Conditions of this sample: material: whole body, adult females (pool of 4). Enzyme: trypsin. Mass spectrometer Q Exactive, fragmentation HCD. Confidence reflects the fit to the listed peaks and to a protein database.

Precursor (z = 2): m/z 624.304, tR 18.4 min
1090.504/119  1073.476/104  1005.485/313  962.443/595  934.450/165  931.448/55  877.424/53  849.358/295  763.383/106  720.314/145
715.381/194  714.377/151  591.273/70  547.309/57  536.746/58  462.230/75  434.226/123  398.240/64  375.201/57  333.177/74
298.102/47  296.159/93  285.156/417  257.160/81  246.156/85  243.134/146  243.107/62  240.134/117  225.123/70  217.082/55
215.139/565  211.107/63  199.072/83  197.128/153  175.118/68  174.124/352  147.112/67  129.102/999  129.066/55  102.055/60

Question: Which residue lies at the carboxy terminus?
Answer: K (lysine).

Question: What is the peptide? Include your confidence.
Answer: EIAGNSEITGEK, 90%

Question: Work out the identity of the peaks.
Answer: a1 at 102.055; y1-H2O at 129.102; y1 at 147.112; a2 at 215.139; b2-H2O at 225.123; AGN internal at 243.107; b2 at 243.134; b3-H2O at 296.159; y3 at 333.177; y4 at 434.226; y5 at 547.309; y7 at 763.383; y8 at 877.424; y9 at 934.450; y10 at 1005.485

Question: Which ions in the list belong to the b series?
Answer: b2.

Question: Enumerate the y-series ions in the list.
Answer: y1, y3, y4, y5, y7, y8, y9 and y10.

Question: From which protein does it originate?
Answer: Sulfhydryl oxidase (PSYICH_LOCUS12, A0A9P0CI35), residues 332 to 343.